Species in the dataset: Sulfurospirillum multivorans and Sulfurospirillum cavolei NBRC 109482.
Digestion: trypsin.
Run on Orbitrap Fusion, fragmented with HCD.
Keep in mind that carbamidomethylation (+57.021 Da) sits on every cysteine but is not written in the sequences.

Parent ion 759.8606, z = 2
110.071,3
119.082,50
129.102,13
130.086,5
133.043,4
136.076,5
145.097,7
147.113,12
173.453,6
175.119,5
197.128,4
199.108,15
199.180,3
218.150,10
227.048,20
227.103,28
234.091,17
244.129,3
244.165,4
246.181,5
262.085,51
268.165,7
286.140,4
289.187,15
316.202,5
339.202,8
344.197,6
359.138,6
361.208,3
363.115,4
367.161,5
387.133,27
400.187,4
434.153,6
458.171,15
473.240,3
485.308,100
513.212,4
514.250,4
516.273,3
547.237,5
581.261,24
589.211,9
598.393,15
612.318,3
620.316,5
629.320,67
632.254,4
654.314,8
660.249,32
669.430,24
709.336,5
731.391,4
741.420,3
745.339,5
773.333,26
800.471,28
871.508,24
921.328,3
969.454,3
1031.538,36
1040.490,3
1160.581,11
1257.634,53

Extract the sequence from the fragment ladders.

The precursor m/z of 759.8606 at charge 2+ translates to a neutral mass of 1517.707 Da.

Reading from the C-terminal end, the y series starts at water plus a proton (19.018):
y1 147.113: +128.095 = K
y2 218.150: +71.037 = A
y3 289.187: +71.037 = A
y5 485.308: +196.121 = a gap consistent with P + V
y6 598.393: +113.085 = L/I
y7 669.430: +71.037 = A
y8 800.471: +131.041 = M
y9 871.508: +71.037 = A
y10 1031.538: +160.030 = C(+57.02)
y11 1160.581: +129.043 = E
y12 1257.634: +97.053 = P
End of the y ladder to MH+: 261.08 = a gap consistent with C(+57.02) + T, or M(+15.99) + N

b series read N-terminus first; origin at a proton (1.007):
b2 262.085: +261.078 = a gap consistent with C(+57.02) + T, or M(+15.99) + N
b3 359.138: +97.053 = P
b(n) 921.328: +562.190 = a gap that this step does not resolve

The steps fix [261.078]PECAMAL[196.121]AAK, where a mass stands for residues that they leave open. Each L may be isoleucine.

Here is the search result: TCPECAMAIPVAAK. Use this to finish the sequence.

The gap of 261.078 is TC[Carbamidomethyl], calculated 261.078.
The gap of 196.121 is PV, calculated 196.121.
Whole peptide: calculated 1517.704 Da, measured 1517.707.

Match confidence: near certain
Explained peaks:
129.102	y1-H2O
130.086	y1-NH3
133.043	C(cam) immonium
147.113	y1
197.128	int PV
199.108	int PE-CO
218.150	y2
227.103	int PE
234.091	a2
262.085	b2
268.165	int PVA
289.187	y3
339.202	int PVAA
359.138	b3
363.115	int CAM
387.133	int CPE
434.153	int CAMA
458.171	int PECA
485.308	y5
516.273	y10^2
589.211	int PECAM
598.393	y6
620.316	y12-H2O^2
629.320	y12^2
660.249	int PECAMA
669.430	y7
709.336	y13^2
800.471	y8
871.508	y9
921.328	b8
1031.538	y10
1160.581	y11
1257.634	y12